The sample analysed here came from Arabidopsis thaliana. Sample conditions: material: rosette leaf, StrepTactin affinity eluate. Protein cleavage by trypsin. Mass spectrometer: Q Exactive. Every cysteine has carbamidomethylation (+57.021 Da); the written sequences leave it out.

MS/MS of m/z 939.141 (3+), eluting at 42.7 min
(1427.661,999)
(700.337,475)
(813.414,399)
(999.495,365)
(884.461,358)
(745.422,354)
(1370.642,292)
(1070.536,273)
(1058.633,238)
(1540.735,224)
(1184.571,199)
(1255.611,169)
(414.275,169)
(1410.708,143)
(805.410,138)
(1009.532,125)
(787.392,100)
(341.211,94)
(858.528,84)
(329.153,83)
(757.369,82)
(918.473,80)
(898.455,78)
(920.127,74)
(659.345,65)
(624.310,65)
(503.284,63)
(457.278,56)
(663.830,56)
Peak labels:
y2+ +FY: 329.153
y6+: 700.337
y7+ +I: 813.414
y8+ +A: 884.461
y9+ +D: 999.495
y10+ +A: 1070.536
y11+ +N: 1184.571
y12+ +A: 1255.611
y13+ +D: 1370.642
y14+ +G: 1427.661
y15+ +L: 1540.735
b7+: 805.410
b7-H2O+: 787.392
Interpretation: VQLAETYLSQAALGDANADAIGRGTFY (highly likely)
Calculated monoisotopic mass: 2814.3824 Da
Intensity explained: 69%
Backbone bonds with an ion: 12 of 26
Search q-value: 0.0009
Neutral mass: 2814.401 Da
Residues the ladder does not order: V1-Y7, L8-A12, G22-T25, F26-Y27